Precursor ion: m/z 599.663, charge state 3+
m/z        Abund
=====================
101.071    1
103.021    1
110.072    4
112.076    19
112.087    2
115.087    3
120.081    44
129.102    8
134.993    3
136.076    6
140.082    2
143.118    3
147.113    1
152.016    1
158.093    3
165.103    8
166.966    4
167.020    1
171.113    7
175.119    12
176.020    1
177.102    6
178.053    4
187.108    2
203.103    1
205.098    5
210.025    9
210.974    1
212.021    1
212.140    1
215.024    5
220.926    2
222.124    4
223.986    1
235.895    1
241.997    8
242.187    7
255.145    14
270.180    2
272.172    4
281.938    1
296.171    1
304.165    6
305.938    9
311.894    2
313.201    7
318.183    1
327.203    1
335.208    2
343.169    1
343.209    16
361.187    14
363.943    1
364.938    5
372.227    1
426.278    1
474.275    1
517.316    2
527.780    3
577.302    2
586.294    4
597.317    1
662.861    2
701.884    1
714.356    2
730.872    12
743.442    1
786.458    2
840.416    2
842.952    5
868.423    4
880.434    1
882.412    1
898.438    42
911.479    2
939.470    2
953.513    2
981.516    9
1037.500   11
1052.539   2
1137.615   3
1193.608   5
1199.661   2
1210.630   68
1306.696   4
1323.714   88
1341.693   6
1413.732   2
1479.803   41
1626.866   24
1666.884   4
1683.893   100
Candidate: IGFK[Formyl]LGVRPSQGGEAPR
Reliability: probable
Other possibilities: n/a
Molecular formula: C79H129N25O23
Explained intensity: 73%
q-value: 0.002
Precursor neutral mass: 1795.967 Da
Residues the ladder does not order: P9-S10, G12-E14
Peaks accounted for: 101.071: imm. Q, 112.087: imm. R-NH3, 120.081: imm. F, 143.118: a2, 158.093: y1-NH3, 171.113: b2, 175.119: y1, 177.102: int GF-CO, 205.098: int GF, 242.187: int K[Formyl]L-CO, 255.145: y2-NH3, 270.180: int K[Formyl]L, 272.172: y2, 304.165: int FK[Formyl], 313.201: int GVR, 318.183: b3, 327.203: int K[Formyl]LG, 343.209: y3, 361.187: int GFK[Formyl], 372.227: b7++, 474.275: b4, 527.780: y10++, 577.302: y11++, 586.294: y6, 714.356: y7, 743.442: b7, 880.434: y9-H2O, 898.438: y9, 1193.608: y12-NH3, 1210.630: y12, 1306.696: y13-NH3, 1323.714: y13, 1479.803: y14, 1626.866: y15, 1666.884: y16-NH3, 1683.893: y16

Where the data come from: Cleaved with trypsin. Recorded on Q Exactive HF.